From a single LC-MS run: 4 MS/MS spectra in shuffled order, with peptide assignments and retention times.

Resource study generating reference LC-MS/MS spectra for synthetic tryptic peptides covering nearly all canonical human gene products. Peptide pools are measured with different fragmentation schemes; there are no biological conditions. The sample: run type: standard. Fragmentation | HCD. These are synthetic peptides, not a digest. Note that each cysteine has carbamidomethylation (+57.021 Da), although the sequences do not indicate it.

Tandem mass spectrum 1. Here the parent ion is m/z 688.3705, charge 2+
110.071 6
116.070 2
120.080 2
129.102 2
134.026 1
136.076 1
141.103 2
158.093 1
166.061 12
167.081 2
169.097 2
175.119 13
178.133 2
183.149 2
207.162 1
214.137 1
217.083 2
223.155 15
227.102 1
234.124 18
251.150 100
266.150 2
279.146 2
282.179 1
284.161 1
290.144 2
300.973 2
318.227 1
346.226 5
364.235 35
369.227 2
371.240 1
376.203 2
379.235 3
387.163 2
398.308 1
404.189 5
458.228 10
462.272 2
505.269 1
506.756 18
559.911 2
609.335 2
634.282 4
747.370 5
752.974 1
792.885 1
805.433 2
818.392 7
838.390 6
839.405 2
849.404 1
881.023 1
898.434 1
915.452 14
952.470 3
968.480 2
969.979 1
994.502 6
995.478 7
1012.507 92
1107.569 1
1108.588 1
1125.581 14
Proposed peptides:
1) LHIPPALTENDR | 99%
Fragment ions: 110.071 is immonium H, 141.103 is internal-PA-CO, 158.093 is y(1)-NH3, 169.097 is internal-PA, 175.119 is y(1), 223.155 is a(2), 251.150 is b(2), 266.150 is internal-PPA, 282.179 is internal-PAL, 290.144 is y(2), 346.226 is b(3)-H2O, 364.235 is b(3), 379.235 is internal-IPPA, 387.163 is y(3)-NH3, 404.189 is y(3), 458.228 is y(8)^2+, 506.756 is y(9)^2+, 634.282 is y(5), 747.370 is y(6), 818.392 is y(7), 898.434 is y(8)-NH3, 915.452 is y(8), 994.502 is y(9)-H2O, 995.478 is y(9)-NH3, 1012.507 is y(9), 1107.569 is y(10)-H2O, 1125.581 is y(10)
tR = 32.3 min

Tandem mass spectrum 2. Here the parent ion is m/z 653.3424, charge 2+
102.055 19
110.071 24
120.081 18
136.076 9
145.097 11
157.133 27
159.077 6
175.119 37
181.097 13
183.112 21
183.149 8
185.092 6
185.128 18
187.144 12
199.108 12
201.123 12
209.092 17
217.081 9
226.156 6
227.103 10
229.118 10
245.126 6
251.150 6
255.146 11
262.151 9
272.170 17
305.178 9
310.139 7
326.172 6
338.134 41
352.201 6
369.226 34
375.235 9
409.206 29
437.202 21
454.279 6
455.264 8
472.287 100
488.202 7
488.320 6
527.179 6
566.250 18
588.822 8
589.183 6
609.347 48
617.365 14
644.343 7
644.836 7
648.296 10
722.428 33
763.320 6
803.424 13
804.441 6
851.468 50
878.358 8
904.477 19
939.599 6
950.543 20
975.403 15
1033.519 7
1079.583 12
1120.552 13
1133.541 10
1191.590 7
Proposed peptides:
1) EPEVELHPLSR | 99%
Fragment ions: 102.055 is a(1), 110.071 is immonium H, 175.119 is y(1), 183.112 is internal-LS-H2O, 199.108 is a(2), 201.123 is internal-LS, 209.092 is b(2)-H2O, 227.103 is b(2), 229.118 is internal-EV, 245.126 is y(2)-NH3, 251.150 is internal-LH, 262.151 is y(2), 305.178 is y(5)^2+, 326.172 is internal-PEV, 338.134 is b(3)-H2O, 375.235 is y(3), 437.202 is b(4)-H2O, 454.279 is y(4)-H2O, 455.264 is y(4)-NH3, 472.287 is y(4), 566.250 is b(5)-H2O, 588.822 is y(10)^2+, 609.347 is y(5), 644.343 is precursor-H2O^2+, 644.836 is precursor-NH3^2+, 722.428 is y(6), 851.468 is y(7), 950.543 is y(8), 1079.583 is y(9)
tR = 29.8 min

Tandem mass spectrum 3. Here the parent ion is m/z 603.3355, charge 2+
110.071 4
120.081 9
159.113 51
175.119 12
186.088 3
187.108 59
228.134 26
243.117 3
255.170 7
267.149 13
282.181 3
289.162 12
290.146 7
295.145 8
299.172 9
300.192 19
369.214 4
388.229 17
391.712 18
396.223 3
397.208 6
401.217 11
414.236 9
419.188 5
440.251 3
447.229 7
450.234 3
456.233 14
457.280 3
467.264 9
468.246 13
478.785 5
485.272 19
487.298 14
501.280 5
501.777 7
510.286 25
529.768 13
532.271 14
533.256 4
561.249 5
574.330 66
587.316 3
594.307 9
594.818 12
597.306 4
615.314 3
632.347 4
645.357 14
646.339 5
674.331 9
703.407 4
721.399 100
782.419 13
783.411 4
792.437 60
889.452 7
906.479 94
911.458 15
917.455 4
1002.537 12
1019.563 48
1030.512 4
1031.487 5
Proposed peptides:
1) SVLNAFSVVNR | 99%
Fragment ions: 120.081 is immonium F, 159.113 is a(2), 175.119 is y(1), 186.088 is internal-NA, 187.108 is b(2), 228.134 is internal-LN, 282.181 is b(3)-H2O, 289.162 is y(2), 299.172 is internal-LNA, 300.192 is b(3), 388.229 is y(3), 396.223 is b(4)-H2O, 397.208 is b(4)-NH3, 414.236 is b(4), 457.280 is a(5), 467.264 is b(5)-H2O, 468.246 is b(5)-NH3, 485.272 is b(5), 487.298 is y(4), 501.280 is y(9)-H2O^2+, 501.777 is y(9)-NH3^2+, 510.286 is y(9)^2+, 574.330 is y(5), 594.818 is precursor-NH3^2+, 615.314 is b(6)-NH3, 721.399 is y(6), 792.437 is y(7), 889.452 is y(8)-NH3, 906.479 is y(8), 1002.537 is y(9)-NH3, 1019.563 is y(9)
tR = 42.1 min

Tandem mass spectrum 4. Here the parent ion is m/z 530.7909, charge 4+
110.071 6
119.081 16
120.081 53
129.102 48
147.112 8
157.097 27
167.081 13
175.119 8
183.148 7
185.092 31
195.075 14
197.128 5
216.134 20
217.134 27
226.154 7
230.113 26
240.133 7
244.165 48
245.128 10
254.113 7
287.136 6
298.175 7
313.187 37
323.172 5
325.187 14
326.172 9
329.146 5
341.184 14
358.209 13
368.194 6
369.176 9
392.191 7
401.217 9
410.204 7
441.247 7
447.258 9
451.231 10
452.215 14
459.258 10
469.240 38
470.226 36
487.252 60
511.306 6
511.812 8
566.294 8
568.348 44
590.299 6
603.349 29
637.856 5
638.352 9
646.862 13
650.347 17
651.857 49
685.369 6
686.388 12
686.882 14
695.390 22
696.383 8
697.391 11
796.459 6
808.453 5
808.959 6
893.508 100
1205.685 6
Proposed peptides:
1) TQGSLPFPSPSKPVEPLNPK | 99%
Fragment ions: 120.081 is immonium F, 129.102 is y(1)-H2O, 147.112 is y(1), 157.097 is internal-PS-CO, 167.081 is internal-PS-H2O, 185.092 is internal-PS, 197.128 is internal-PV, 216.134 is internal-SK, 217.134 is internal-PF-CO, 226.154 is y(2)-H2O, 230.113 is b(2), 244.165 is y(2), 245.128 is internal-PF, 287.136 is b(3), 298.175 is internal-SLP, 313.187 is internal-PSK, 325.187 is internal-PLN, 326.172 is internal-PVE, 341.184 is y(3)-NH3, 358.209 is y(3), 369.176 is internal-PSPS, 447.258 is y(8)^2+, 459.258 is a(5), 469.240 is b(5)-H2O, 470.226 is b(5)-NH3, 487.252 is b(5), 511.306 is y(9)^2+, 566.294 is b(6)-H2O, 568.348 is y(5), 603.349 is y(11)^2+, 637.856 is y(12)-H2O^2+, 638.352 is y(12)-NH3^2+, 646.862 is y(12)^2+, 650.347 is internal-PVEPLN, 686.388 is y(13)-H2O^2+, 686.882 is y(13)-NH3^2+, 695.390 is y(13)^2+, 697.391 is y(6), 796.459 is y(7), 808.453 is y(15)-H2O^2+, 808.959 is y(15)-H2O^2+ M+1, 893.508 is y(8), 1205.685 is y(11)
tR = 32.8 min